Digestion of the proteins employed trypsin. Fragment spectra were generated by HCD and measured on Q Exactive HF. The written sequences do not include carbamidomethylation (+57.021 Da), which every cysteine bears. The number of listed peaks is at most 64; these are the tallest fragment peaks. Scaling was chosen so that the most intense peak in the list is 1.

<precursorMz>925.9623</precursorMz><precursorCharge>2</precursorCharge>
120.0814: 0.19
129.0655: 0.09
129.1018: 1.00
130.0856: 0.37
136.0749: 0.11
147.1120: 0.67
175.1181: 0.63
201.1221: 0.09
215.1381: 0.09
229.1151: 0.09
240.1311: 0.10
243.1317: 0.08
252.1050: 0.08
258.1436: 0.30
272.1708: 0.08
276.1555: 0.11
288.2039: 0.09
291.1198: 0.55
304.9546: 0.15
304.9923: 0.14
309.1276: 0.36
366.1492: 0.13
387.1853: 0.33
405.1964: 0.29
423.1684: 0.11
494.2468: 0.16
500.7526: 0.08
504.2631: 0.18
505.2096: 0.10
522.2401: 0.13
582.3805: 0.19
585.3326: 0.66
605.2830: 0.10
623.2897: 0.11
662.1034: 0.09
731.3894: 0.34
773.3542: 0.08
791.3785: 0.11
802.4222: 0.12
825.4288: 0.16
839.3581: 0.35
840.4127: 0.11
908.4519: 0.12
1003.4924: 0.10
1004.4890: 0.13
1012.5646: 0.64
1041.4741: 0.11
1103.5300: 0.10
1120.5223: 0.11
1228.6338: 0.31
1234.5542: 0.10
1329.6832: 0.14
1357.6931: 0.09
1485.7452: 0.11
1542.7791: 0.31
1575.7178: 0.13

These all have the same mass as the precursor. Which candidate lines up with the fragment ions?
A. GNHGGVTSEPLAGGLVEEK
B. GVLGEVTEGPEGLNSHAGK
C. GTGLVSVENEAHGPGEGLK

Answer: A

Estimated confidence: very high, 99%
Peak annotations: 129.0655 [internal AG] | 129.1018 [y1-H2O] | 130.0856 [y1-NH3] | 147.1120 [y1] | 201.1221 [internal VT] | 229.1151 [internal VE] | 252.1050 [internal NH] | 258.1436 [y2-H2O] | 276.1555 [y2] | 291.1198 [b3-H2O] | 309.1276 [b3] | 366.1492 [b4] | 387.1853 [y3-H2O] | 405.1964 [y3] | 423.1684 [b5] | 494.2468 [a6] | 504.2631 [y4] | 505.2096 [b6-NH3] | 522.2401 [b6] | 605.2830 [b7-H2O] | 623.2897 [b7] | 731.3894 [y7] | 802.4222 [y8] | 839.3581 [b9] | 840.4127 [y17++] | 1012.5646 [y10] | 1120.5223 [b12] | 1228.6338 [y12] | 1234.5542 [b14] | 1329.6832 [y13] | 1485.7452 [y15] | 1542.7791 [y16]